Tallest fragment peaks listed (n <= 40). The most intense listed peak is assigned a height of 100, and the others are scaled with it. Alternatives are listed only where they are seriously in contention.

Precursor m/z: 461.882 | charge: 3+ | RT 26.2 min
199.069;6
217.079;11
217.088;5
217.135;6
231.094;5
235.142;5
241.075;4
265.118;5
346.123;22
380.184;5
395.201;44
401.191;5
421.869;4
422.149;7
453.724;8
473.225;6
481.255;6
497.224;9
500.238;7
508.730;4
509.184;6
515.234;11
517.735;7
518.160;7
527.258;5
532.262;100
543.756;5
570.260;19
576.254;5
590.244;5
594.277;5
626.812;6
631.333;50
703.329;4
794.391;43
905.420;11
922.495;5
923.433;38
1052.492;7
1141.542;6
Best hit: MISEEYVHYGR
Conf.: near certain, 99%
Explained intensity: 72%; Protein: TonB-dependent receptor (CCNA_00451, A0A0H3C3S0); Residues: 993-1003; Organism: Caulobacter vibrioides; Order taken from the database: Y9-R11
Matched peaks: 532.26 y4; 631.33 y5; 395.20 y3; 794.39 y6; 923.43 y7; 346.12 int SEE; 570.26 y9(2+); 905.42 y7-H2O; 515.23 y4-NH3; 517.74 y8-H2O(2+); 1052.49 y8; 217.14 a2; 509.18 int SEEY; 626.81 y10(2+); 590.24 b5

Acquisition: The biological source of the sample is Caulobacter vibrioides NA1000. Sample details: strain: NA1000; material: whole cells. Protein cleavage by trypsin. Mass spectrometer: timsTOF Pro.